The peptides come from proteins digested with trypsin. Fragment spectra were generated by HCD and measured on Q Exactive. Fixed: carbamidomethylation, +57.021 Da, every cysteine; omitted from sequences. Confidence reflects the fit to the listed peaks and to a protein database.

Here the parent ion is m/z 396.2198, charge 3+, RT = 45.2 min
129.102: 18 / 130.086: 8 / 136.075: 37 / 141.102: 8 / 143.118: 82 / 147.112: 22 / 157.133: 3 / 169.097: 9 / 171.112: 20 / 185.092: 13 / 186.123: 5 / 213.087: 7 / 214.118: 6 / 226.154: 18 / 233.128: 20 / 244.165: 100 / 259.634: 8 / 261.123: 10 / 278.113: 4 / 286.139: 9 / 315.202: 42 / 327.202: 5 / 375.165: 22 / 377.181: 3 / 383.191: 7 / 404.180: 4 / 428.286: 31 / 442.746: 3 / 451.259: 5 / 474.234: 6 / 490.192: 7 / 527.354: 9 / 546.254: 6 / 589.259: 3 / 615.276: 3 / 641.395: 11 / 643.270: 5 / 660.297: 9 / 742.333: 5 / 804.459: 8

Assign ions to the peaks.
  147.112 y1
  244.165 y2
  315.202 y3
  428.286 y4
  527.354 y5
  641.395 y6
  804.459 y7
  451.259 y8²⁺
  171.112 b2
  286.139 b3
  383.191 b4
  546.254 b5
  660.297 b6
  129.102 y1-H2O
  130.086 y1-NH3
  226.154 y2-H2O
  442.746 y8-NH3²⁺
  643.270 b6-NH3
  742.333 b7-NH3
  143.118 a2
  141.102 internal-AP-CO
  169.097 internal-AP
  185.092 internal-DP-CO
  186.123 internal-NV-CO
  213.087 internal-DP
  214.118 internal-NV
  233.128 internal-PY-CO
  261.123 internal-PY
  278.113 internal-YN
  327.202 internal-NVL
  375.165 internal-PYN
  377.181 internal-YNV
  474.234 internal-PYNV
  490.192 internal-DPYN
  136.075 imm. Y

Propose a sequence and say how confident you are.
GLDPYNVLAPK, 0.99

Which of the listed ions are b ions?
b2, b3, b4, b5 and b6.

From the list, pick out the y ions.
y1, y2, y3, y4, y5, y6, y7 and y8.

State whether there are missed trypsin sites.
Count: 0.